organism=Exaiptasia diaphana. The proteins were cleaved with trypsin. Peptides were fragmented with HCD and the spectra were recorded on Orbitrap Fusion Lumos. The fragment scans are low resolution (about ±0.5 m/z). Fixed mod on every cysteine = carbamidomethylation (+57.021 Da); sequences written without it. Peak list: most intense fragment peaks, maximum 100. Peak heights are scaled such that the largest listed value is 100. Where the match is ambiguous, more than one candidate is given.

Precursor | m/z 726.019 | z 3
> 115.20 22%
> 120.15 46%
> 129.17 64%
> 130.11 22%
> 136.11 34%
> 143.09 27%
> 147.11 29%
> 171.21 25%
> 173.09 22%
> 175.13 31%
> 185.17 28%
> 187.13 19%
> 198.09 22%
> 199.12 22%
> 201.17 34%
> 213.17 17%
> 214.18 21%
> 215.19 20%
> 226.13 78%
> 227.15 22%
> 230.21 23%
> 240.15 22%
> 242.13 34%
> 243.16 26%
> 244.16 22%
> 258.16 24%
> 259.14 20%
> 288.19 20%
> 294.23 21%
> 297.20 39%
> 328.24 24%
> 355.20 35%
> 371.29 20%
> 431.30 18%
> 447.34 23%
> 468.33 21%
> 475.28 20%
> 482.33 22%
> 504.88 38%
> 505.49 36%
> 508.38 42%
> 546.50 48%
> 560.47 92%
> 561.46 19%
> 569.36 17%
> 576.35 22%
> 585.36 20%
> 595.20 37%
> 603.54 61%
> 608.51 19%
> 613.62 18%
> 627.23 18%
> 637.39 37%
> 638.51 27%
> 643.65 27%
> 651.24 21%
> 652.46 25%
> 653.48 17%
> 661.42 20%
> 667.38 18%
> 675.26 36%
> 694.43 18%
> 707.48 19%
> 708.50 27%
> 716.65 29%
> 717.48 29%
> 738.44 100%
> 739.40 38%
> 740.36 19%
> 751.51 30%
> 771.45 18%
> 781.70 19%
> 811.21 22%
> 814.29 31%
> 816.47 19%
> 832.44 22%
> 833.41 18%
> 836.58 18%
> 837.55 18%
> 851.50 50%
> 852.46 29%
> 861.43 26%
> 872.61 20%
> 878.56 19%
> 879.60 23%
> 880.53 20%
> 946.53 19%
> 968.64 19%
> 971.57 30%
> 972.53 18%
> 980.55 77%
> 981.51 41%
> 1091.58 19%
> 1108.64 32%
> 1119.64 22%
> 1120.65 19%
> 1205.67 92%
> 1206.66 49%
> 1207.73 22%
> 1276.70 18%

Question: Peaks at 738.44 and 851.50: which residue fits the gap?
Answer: The gap equals 113.06 and corresponds to leucine or isoleucine (L/I), which has a residue mass of 113.08.

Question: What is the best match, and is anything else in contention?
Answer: VTSEEEPQAPQEITEGYIR 99%

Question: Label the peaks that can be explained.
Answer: 738.44: y6; 1205.67: y10; 980.55: y8; 603.54: y10++; 851.50: y7; 1206.66: y10 iso1; 508.38: y4; 981.51: y8 iso1; 739.40: y6 iso1; 637.39: y5; 675.26: b6; 201.17: b2; 136.11: immonium Y; 1108.64: y9; 175.13: y1; 971.57: b9; 751.51: y13++; 852.46: y7 iso1; 173.09: a2; 288.19: b3 or y2; 1091.58: y9-NH3; 972.53: b9 iso1; 1276.70: y11

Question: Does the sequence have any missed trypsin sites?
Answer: Missed sites: 0.

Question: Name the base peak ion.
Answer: m/z 738.44: y6, the last 6 residues (TEGYIR), charge 1+.

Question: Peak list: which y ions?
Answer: y1, y4, y5, y6, y7, y8, y9, y10, y11 and y13.

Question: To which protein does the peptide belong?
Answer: CSC1-like protein ERD4 (A0A913XBP6), residues 677 to 695.